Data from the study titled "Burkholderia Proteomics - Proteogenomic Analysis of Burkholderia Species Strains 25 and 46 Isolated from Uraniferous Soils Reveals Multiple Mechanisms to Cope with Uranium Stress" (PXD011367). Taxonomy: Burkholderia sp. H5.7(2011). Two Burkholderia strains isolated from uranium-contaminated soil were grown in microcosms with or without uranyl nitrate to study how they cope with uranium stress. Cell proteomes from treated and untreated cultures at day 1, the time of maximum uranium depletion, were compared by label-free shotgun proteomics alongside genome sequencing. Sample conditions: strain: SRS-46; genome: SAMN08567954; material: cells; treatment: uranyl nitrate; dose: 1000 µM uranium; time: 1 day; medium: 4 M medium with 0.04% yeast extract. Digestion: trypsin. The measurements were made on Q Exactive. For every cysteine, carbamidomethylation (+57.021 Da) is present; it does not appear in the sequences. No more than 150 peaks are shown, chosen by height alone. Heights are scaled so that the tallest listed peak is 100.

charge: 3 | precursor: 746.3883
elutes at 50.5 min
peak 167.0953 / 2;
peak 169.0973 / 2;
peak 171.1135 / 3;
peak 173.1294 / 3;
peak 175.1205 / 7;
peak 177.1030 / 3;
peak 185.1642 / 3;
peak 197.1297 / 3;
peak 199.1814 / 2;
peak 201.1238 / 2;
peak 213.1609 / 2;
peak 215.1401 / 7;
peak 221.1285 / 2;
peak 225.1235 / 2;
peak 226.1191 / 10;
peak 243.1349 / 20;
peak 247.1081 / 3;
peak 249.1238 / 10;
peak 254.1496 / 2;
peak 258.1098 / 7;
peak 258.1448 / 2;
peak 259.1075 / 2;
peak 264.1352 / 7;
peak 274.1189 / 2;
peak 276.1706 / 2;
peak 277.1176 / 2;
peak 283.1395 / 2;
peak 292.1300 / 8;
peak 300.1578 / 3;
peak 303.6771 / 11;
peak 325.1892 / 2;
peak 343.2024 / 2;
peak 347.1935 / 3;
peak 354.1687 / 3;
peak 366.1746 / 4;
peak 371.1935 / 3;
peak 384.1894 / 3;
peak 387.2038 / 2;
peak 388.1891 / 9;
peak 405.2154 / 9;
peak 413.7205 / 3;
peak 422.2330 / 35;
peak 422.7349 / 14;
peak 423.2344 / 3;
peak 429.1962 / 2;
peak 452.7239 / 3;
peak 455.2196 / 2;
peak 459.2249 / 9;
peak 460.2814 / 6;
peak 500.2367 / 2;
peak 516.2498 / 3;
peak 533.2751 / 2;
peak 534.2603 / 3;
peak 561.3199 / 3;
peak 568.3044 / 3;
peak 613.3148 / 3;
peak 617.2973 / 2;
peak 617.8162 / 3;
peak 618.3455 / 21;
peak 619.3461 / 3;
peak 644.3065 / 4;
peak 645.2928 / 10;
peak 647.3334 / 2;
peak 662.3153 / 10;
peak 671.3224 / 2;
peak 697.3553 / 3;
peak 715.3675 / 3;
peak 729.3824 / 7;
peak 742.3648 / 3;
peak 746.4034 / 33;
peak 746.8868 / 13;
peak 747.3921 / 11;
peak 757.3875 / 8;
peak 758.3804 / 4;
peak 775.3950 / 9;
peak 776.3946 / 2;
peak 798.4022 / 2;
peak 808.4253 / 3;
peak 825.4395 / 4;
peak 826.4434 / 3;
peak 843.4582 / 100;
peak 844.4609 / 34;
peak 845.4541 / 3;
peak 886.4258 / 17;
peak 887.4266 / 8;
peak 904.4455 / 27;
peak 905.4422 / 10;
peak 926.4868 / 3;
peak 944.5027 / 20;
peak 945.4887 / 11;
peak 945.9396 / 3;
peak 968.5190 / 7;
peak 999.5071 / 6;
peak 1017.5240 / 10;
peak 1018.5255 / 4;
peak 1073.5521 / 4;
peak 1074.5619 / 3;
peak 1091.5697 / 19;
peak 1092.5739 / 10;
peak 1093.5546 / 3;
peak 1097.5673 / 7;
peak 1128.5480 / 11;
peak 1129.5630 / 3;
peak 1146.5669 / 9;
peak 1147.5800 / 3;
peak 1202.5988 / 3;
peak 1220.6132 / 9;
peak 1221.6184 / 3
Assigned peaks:
TL-H2O internal: 197.1297
TL internal: 215.1401
FT-CO internal: 221.1285
EL-H2O internal: 225.1235
PQ internal: 226.1191
EL internal: 243.1349
FT internal: 249.1238
AGE internal: 258.1098
y2-H2O+: 258.1448
EF-H2O internal: 259.1075
a2+: 264.1352
b2-H2O+: 274.1189
EF internal: 277.1176
PQG internal: 283.1395
b2+: 292.1300
GEL internal: 300.1578
y3+: 347.1935
LAGE internal: 371.1935
TPQG internal: 384.1894
b3-H2O+: 387.2038
b3-NH3+: 388.1891
b3+: 405.2154
y8-NH3++: 413.7205
y8++: 422.2330
y8++ isotope: 422.7349
y8++ 2nd isotope: 423.2344
GELE internal: 429.1962
b4-NH3+: 459.2249
y4+: 460.2814
b5-NH3+: 516.2498
b5+: 533.2751
y5+: 561.3199
y6+: 618.3455
y6+ isotope: 619.3461
b6-H2O+: 644.3065
b6-NH3+: 645.2928
b6+: 662.3153
y7-NH3+: 729.3824
b7-H2O+: 757.3875
b7-NH3+: 758.3804
b7+: 775.3950
b7+ isotope: 776.3946
y8-H2O+: 825.4395
y8-H2O+ isotope: 826.4434
y8+: 843.4582
y8+ isotope: 844.4609
b8-H2O+: 886.4258
b8-H2O+ isotope: 887.4266
b8+: 904.4455
b8+ isotope: 905.4422
y9-H2O+: 926.4868
y9+: 944.5027
b9-H2O+: 999.5071
b9+: 1017.5240
b9+ isotope: 1018.5255
y10-H2O+: 1073.5521
y10-H2O+ isotope: 1074.5619
y10+: 1091.5697
y10+ isotope: 1092.5739
b10-H2O+: 1128.5480
b10+: 1146.5669
b10+ isotope: 1147.5800
y11-H2O+: 1202.5988
y11+: 1220.6132
y11+ isotope: 1221.6184
Possible peptides:
  QYLAGELELEFTPQGTLAEK, high
Mods: none
Molecular formula: C101H157N23O34
Calculated monoisotopic mass: 2236.1263 Da
Precursor mass error: +7.5 ppm
Bonds covered: 14 of 19
Stretches of unproven order: Q1-Y2, A4-G5, P13-Q14, A18-K20